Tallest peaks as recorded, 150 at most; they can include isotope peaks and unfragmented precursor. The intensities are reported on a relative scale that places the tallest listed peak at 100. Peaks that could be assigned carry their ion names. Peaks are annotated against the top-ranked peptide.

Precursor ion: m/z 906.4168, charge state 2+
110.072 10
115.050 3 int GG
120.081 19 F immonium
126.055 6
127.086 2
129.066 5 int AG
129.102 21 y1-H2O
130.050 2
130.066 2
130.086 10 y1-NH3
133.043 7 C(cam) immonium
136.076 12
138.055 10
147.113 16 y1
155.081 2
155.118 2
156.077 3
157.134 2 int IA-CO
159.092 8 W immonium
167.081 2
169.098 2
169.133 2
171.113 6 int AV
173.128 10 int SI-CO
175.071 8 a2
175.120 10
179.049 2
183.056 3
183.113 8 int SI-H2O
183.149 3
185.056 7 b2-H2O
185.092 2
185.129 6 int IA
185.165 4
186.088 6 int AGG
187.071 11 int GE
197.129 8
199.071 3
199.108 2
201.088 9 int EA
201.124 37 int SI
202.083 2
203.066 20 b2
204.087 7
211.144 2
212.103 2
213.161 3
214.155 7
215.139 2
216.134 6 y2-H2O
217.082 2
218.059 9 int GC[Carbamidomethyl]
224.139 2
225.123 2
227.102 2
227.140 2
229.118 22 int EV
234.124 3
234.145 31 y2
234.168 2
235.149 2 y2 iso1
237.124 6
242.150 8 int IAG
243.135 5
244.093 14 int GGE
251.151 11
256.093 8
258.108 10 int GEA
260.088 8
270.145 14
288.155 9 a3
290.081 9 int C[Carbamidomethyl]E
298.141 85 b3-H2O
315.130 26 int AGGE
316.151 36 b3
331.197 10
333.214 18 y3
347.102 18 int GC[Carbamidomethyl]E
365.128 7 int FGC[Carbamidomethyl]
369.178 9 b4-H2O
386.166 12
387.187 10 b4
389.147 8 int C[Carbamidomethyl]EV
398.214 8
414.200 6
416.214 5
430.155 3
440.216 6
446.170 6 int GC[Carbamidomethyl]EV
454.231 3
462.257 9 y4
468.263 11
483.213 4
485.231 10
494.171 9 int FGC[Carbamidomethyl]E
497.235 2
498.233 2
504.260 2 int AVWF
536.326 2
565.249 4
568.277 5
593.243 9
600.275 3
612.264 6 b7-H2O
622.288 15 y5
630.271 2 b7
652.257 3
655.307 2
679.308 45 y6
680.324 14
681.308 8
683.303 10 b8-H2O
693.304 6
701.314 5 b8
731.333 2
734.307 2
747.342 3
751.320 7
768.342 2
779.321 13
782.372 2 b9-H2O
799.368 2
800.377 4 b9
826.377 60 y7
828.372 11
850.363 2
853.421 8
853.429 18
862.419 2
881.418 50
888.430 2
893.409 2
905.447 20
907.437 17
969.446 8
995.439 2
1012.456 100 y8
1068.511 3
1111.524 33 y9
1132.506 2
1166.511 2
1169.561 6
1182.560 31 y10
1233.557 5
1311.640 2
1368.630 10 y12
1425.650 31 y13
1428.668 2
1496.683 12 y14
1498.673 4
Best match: DSIAGGEAVWFGC[Carbamidomethyl]EVSK
P(correct): 99%
PTMs: carbamidomethylation on C13
Molecular formula: C79H118N20O27S
Monoisotopic mass: 1810.8196 Da
Precursor error: -0.3 ppm
Bonds covered: 14 of 16
Neutral mass: 1810.819 Da
Residues the ladder does not order: D1-S2, G6-E7

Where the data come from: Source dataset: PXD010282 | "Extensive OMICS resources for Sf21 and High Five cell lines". Species in the dataset: Spodoptera frugiperda and Trichoplusia ni. The sample: strain: Sf21; material: cells; extract: tryptic peptides, high pH reversed-phase prefractionated; method: MaxQuant Andromeda peak list, HCD FTMS. The proteins had been digested by trypsin. These are deconvoluted peaks, so an ion of higher charge, the precursor included, can appear at its 1+ m/z.